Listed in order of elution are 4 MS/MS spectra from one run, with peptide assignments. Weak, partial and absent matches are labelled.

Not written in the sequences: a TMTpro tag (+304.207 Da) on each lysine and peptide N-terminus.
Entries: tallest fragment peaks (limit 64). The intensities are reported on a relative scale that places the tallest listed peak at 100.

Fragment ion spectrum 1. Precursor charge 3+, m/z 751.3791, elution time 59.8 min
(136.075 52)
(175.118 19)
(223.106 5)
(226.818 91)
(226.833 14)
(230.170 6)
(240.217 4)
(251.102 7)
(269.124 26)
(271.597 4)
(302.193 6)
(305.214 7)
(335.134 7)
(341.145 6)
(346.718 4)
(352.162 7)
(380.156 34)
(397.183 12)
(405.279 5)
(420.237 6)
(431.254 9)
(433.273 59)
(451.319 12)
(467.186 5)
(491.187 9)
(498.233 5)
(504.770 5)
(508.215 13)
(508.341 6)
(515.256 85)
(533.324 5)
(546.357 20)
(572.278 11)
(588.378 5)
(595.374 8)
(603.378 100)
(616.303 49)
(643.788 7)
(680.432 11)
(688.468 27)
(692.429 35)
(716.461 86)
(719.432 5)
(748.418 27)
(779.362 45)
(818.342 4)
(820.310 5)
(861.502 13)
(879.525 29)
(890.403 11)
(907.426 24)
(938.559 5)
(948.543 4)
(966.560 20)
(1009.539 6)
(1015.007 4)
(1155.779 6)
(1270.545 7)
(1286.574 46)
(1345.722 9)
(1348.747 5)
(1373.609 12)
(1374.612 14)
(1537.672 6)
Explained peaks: {"603.378": "b3", "716.461": "b4", "515.256": "y4", "433.273": "b1", "136.075": "immonium Y", "616.303": "y5", "1286.574": "y11", "779.362": "y6", "380.156": "int PN[Ammonia-loss]GQ", "879.525": "b5", "688.468": "a4", "907.426": "y7", "546.357": "b2", "966.560": "b6", "175.118": "y1", "1374.612": "y12 M+1", "508.215": "int PN[Ammonia-loss]GQQ", "1373.609": "y12", "890.403": "y7-17", "305.214": "cleaved tag", "643.788": "y11^2+", "251.102": "int YS", "341.145": "int PQD", "498.233": "y4-17", "405.279": "a1", "223.106": "int YS-28", "938.559": "a6", "948.543": "b6-18"}
Proposed sequence: QIGIYSPN[Ammonia-loss]GQQYTPQDR (confidence 0.45); alternatively QIGIYSPNGQ[Ammonia-loss]QYTPQDR (confidence 0.25); alternatively another sequence or form (confidence 0.30)
The site of the modification is ambiguous.

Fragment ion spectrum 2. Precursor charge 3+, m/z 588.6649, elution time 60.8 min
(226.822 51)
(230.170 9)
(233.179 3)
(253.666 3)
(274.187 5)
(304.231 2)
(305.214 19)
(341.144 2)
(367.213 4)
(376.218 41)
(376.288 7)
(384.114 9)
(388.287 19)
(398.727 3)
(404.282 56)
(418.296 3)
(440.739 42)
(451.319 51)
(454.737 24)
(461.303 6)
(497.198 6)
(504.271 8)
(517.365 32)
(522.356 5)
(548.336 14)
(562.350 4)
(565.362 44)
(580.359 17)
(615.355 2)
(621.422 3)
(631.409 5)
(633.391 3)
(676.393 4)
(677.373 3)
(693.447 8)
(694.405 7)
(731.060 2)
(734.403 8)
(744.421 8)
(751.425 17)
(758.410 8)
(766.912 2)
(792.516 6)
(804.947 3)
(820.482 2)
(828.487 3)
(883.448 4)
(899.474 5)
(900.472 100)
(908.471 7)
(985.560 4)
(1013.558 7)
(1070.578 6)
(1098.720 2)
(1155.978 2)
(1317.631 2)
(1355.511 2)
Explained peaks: {"900.472": "b6", "404.282": "b1", "451.319": "y1", "565.362": "y2", "376.218": "y4^2+", "517.365": "b2", "305.214": "cleaved tag", "751.425": "y4", "548.336": "y2-17", "384.114": "int NN[Ammonia-loss]GD", "734.403": "y4-17", "376.288": "a1", "694.405": "y3", "1013.558": "b7", "1070.578": "b8", "631.409": "b3", "367.213": "y4-18^2+", "883.448": "b6-17", "985.560": "a7", "676.393": "y3-18", "677.373": "y3-17"}
Proposed sequence: VLNN[Ammonia-loss]GDLGENK (confidence 0.70); alternatively another sequence or form (confidence 0.30)

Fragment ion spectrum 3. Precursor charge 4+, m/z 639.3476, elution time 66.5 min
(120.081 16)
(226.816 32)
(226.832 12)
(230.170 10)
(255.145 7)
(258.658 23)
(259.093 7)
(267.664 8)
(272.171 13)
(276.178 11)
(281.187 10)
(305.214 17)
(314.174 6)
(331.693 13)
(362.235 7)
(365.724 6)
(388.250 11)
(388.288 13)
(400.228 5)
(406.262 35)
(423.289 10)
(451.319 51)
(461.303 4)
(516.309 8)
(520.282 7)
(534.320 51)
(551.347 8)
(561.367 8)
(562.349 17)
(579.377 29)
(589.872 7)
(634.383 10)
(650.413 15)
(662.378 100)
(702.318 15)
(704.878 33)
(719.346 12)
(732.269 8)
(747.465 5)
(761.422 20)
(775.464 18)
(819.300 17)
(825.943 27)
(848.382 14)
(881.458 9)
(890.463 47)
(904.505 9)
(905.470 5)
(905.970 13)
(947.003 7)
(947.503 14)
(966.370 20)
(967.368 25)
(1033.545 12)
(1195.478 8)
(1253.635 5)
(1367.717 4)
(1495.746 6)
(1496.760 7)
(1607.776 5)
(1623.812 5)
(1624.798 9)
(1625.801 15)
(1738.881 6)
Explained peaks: {"662.378": "b3", "534.320": "b2", "890.463": "y11^2+", "406.262": "b1", "704.878": "y8^2+", "825.943": "y10^2+", "761.422": "y9^2+", "775.464": "b4", "305.214": "cleaved tag", "562.349": "int KE", "702.318": "y5-17", "947.503": "y12^2+ M+1", "848.382": "y6", "272.171": "y2", "719.346": "y5", "1033.545": "b6", "634.383": "a3", "881.458": "y11-18^2+", "904.505": "b5", "516.309": "b2-18", "561.367": "int QK", "259.093": "int EE", "255.145": "y2-17", "947.003": "y12^2+", "747.465": "a4", "400.228": "y3"}
Proposed sequence: TQQIEELQKEW[Dioxidation]TQPR (confidence 0.90)

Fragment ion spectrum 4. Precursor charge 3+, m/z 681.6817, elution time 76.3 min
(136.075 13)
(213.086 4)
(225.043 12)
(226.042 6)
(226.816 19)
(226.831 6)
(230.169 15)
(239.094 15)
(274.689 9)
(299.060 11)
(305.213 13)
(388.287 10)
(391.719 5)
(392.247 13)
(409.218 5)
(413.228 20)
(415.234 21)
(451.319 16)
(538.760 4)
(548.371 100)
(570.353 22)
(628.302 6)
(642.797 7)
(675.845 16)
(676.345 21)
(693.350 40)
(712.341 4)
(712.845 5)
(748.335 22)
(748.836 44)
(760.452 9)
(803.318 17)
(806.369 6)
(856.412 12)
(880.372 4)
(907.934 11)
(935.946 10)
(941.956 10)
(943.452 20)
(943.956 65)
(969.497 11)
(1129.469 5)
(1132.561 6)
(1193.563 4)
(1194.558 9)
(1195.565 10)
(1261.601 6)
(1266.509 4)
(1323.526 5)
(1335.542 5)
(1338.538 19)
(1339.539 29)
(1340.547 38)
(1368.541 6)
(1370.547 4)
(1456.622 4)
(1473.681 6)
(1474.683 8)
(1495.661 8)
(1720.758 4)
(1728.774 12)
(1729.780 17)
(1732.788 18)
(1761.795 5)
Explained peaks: {"548.371": "y2", "693.350": "b3", "676.345": "y8^2+ M+1", "675.845": "y8^2+", "451.319": "y1", "136.075": "immonium Y", "392.247": "b1", "305.213": "cleaved tag", "856.412": "b4", "969.497": "b5", "274.689": "y2^2+", "1495.661": "b9", "1261.601": "b7", "1132.561": "b6", "391.719": "y4^2+"}
Proposed sequence: SWDYLYEPDPK plus a sodium ion in place of a proton (+21.982 Da), site not determined (confidence 0.90)

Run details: For digestion, trypsin was used. The peptides were measured on Orbitrap Fusion Lumos.